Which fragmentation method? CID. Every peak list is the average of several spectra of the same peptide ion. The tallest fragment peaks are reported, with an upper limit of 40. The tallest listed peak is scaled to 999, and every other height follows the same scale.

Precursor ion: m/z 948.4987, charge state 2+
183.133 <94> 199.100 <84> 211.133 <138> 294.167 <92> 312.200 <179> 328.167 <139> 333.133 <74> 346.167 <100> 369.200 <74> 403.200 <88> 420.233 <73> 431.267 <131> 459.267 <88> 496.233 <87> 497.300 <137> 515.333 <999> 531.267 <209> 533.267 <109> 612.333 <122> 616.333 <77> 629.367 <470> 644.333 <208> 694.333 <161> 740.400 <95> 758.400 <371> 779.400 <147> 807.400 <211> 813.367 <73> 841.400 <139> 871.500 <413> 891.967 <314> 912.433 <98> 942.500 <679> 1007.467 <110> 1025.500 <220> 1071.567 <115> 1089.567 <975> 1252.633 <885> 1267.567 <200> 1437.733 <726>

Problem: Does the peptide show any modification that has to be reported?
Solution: No reportable modification.

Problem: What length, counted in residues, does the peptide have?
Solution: 17 residues.

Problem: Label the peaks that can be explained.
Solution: 515.33 -> y5+, 629.37 -> y6+ +N, 758.40 -> y7+ +E, 871.50 -> y8+ +L, 942.50 -> y9+ +A, 1089.57 -> y10+ +F, 1252.63 -> y11+ +Y, 1437.73 -> y13+ +GQ, 891.97 -> y16++ +PTF, 312.20 -> b3+ +LPT, 459.27 -> b4+ +F, 644.33 -> b6+ +GQ, 807.40 -> b7+ +Y, 1025.50 -> b9+ +FA, 497.30 -> y5-H2O+, 612.33 -> y6-NH3+, 740.40 -> y7-H2O+, 1071.57 -> y10-H2O+, 1007.47 -> b9-H2O+, 431.27 -> a4+, 779.40 -> a7+, 403.20 -> internal-PTFG

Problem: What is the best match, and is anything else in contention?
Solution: LPTFGQYFALENPGTIK, firm, 99%

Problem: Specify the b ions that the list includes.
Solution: b3, b4, b6, b7 and b9.

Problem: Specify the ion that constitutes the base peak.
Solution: The ion at m/z 515.333 is y5+, corresponding to the last 5 residues (PGTIK), charge 1+.